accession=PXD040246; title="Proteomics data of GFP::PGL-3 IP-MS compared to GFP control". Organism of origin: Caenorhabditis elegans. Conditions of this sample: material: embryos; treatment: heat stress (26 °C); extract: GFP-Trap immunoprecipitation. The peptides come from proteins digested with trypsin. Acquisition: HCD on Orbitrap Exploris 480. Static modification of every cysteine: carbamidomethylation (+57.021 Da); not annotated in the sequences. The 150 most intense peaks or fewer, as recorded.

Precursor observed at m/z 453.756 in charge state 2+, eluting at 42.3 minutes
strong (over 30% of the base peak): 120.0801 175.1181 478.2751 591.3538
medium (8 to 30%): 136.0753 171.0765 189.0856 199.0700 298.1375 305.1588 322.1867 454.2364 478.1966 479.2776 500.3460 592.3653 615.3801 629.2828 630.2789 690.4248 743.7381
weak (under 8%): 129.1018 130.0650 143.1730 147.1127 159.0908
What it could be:
* ESVLGVFR, 0.99
Modified residues: none
Explained intensity: 69%
Cleavages seen: 5 of 7
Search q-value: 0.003
Source protein: Probable glycerol-3-phosphate acyltransferase, mitochondrial (acl-6, Q22949)
Assigned peaks: immonium F 120.0801 | y1 175.1181 | a2 189.0856 | b2-H2O 199.0700 | b3-H2O 298.1375 | y2-NH3 305.1588 | y2 322.1867 | y4 478.2751 | y4 M+1 479.2776 | y5 591.3538 | y6 690.4248